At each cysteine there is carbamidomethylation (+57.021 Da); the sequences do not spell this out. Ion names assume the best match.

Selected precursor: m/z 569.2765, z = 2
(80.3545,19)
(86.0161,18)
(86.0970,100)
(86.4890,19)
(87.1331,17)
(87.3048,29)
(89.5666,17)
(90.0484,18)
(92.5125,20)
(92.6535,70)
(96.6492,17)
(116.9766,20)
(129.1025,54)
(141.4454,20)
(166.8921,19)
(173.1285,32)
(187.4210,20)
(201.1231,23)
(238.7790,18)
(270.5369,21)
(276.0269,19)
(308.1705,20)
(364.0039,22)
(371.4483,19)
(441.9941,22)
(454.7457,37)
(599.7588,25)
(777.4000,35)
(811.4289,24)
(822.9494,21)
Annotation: 86.0970 (imm. L/I), 129.1025 (y1-H2O), 173.1285 (a2), 201.1231 (b2), 777.4000 (y7)
Peptide: LSCSLEEATK
Assignment confidence: 0.60
Measured neutral mass: 1136.538 Da

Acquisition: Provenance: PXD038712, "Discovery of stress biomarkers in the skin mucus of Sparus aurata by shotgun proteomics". Origin (species): Sparus aurata. Proteolytic enzyme: trypsin. Data were collected on Q Exactive.